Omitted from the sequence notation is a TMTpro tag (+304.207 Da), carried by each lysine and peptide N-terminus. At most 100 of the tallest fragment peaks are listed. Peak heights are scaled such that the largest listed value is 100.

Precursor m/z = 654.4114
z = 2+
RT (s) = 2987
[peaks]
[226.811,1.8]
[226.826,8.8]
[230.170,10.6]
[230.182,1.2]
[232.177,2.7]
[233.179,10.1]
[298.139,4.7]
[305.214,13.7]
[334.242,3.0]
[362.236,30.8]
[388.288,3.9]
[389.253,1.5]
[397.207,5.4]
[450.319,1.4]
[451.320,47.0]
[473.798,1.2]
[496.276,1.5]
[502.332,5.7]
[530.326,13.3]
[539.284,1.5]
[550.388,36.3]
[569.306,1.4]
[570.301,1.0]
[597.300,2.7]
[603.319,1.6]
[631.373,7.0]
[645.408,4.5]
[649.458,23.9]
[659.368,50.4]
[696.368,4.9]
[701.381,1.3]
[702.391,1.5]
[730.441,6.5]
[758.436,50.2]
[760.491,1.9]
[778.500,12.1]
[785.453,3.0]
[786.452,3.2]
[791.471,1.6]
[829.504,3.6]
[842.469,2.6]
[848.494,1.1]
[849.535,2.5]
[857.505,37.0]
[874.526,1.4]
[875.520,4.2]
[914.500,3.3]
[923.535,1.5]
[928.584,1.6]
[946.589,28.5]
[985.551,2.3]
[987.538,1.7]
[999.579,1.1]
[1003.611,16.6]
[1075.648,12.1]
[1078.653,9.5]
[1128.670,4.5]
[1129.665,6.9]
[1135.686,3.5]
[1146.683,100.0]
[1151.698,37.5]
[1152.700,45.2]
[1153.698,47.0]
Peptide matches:
  GPAEVVK (0.99)
Modified residues: only the fixed ones | Precursor error: -1.8 ppm | Explained intensity: 52% | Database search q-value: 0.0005 | Source protein: Large ribosomal subunit protein bL21 (rplU, Q6MGS3) | Protein positions: 141-147 | Precursor neutral mass: 1306.808 Da | Order not shown by the fragments: none
Assigned peaks: 298.139 [internal-PAE], 305.214 [cleaved tag], 334.242 [a1], 362.236 [b1], 397.207 [internal-PAEV], 451.320 [y1], 473.798 [y6²⁺], 496.276 [internal-PAEVV], 502.332 [a3], 530.326 [b3], 550.388 [y2], 631.373 [a4], 645.408 [precursor-H2O²⁺], 649.458 [y3], 659.368 [b4], 730.441 [a5], 758.436 [b5], 760.491 [y4-H2O], 778.500 [y4], 829.504 [a6], 849.535 [y5], 857.505 [b6], 928.584 [y6-H2O], 946.589 [y6]

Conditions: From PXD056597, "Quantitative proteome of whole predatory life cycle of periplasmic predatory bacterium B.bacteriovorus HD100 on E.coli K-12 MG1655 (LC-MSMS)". Biological source: Bdellovibrio bacteriovorus HD100. The digestion used trypsin. The instrument used was Orbitrap Fusion Lumos.